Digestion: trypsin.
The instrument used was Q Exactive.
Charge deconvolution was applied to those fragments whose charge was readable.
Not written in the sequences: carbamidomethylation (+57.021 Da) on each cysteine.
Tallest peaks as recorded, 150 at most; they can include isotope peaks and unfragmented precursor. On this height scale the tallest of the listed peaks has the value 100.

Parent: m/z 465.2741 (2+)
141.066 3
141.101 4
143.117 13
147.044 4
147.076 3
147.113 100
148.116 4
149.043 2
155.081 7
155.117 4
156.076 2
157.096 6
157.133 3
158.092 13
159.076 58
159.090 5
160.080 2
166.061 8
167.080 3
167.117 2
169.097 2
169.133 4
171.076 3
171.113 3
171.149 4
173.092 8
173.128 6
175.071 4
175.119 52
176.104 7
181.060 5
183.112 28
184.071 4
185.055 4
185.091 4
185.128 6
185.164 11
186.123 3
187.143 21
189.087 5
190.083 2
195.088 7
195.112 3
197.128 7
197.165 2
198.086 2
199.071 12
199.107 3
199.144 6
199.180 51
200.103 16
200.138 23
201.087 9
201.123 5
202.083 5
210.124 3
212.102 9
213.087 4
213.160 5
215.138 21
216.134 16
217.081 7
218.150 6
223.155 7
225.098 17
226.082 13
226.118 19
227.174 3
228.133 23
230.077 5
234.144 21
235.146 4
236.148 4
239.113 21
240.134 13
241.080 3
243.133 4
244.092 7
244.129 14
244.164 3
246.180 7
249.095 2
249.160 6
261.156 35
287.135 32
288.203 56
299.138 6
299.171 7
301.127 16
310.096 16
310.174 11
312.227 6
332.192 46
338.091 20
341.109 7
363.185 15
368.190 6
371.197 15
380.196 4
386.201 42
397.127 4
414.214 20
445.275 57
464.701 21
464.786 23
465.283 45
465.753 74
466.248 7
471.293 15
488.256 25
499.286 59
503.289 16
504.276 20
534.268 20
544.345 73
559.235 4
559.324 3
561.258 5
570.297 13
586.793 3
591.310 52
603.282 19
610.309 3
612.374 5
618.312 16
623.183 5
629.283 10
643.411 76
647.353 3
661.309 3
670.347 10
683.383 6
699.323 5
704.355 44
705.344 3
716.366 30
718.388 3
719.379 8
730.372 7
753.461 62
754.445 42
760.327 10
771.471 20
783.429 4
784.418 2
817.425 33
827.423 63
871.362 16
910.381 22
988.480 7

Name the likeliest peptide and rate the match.
SAQVVLANK (0.99)

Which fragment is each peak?
m/z 147.113: y1
m/z 643.411: y6
m/z 544.345: y5
m/z 159.076: b2
m/z 445.275: y4
m/z 332.192: y3
m/z 754.445: y7-NH3
m/z 386.201: b4
m/z 261.156: y2
m/z 287.135: b3
m/z 771.471: y7
m/z 244.129: y2-NH3
m/z 299.171: int AQV
m/z 312.227: int VVL
m/z 368.190: b4-H2O
m/z 148.116: y1 M+1
m/z 783.429: b8
m/z 141.066: b2-H2O
m/z 160.080: b2 M+1

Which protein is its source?
Prion-like-(Q/N-rich)-domain-bearing protein (pqn-53, Q21793), residues 59 to 67.